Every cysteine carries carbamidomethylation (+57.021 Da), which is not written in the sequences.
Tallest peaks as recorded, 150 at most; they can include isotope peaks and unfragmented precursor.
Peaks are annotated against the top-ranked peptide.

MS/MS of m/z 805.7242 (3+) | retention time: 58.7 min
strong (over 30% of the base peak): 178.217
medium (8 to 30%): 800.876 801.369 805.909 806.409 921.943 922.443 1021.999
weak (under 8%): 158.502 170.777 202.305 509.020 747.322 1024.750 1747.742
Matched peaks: y14^2 800.876, y15^2 921.943, y15^2 13C 922.443, y17^2 1021.999
Top hit: GDSLSLK(gg)GETVNDCHAEIISR - 60%
Precursor neutral mass: 2414.151 Da

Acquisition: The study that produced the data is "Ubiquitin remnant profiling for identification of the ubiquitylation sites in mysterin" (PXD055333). The sample was prepared from Homo sapiens. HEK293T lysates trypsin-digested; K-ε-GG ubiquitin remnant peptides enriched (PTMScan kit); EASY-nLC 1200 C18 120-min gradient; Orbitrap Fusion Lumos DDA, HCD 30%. The sample: strain: HEK293T; material: cells; genotype: mysterin RING finger and RZ finger mutant (H4014N/H4509A) overexpression; extract: K-ε-GG ubiquitin remnant peptide enrichment. Peptides were generated by digestion with trypsin. Tandem mass spectra were obtained on Orbitrap Fusion Lumos by means of HCD fragmentation.